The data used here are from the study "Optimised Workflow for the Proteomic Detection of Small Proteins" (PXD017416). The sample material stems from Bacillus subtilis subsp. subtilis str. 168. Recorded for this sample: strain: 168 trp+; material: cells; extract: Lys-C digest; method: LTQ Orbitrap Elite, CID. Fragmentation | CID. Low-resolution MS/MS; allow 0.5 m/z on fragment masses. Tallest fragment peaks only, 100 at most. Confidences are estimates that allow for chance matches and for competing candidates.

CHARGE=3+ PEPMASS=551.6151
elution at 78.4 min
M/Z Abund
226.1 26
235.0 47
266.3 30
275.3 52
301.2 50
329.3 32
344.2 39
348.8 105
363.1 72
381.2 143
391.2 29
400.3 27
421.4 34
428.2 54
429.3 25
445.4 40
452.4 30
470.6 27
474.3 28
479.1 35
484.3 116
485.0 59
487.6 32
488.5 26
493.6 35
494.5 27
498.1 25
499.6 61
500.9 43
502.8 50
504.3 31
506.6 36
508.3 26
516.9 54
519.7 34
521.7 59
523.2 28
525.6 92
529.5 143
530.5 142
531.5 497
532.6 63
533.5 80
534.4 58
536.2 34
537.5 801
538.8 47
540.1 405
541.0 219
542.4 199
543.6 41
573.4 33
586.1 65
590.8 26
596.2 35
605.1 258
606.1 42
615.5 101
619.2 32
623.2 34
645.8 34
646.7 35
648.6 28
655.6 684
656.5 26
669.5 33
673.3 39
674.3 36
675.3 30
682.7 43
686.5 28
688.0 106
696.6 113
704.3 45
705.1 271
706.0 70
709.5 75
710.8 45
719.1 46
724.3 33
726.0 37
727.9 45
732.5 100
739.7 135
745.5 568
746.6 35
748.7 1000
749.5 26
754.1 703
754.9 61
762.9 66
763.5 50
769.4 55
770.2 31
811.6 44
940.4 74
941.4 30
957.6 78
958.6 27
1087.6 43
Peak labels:
y3	381.2
y4	452.4
y6	696.6
y6++	348.8
y7	811.6
y8++	484.3
y10++	605.1
y11++	655.6
y12++	748.7
b2	344.2
b3	445.4
b4	573.4
b5	686.5
b7	957.6
b12++	754.1
y5-H2O	531.5
y12-H2O++	739.7
y5-H2O isotope	532.6
b7 isotope	958.6
Likeliest peptide: [Carbamyl]-NWTQIRDFPAPHK
Probability: 0.85
Elemental formula: C75H109N23O20 | Calculated monoisotopic mass: 1651.8219 Da | Intensity explained: 41% | Cleavages seen: 10 of 12 | Protein match: Lactate utilization protein B (lutB, O07021) | Protein positions: 447-459 | Taxon: Bacillus subtilis | Residues the ladder does not order: F8-P9, P11-H12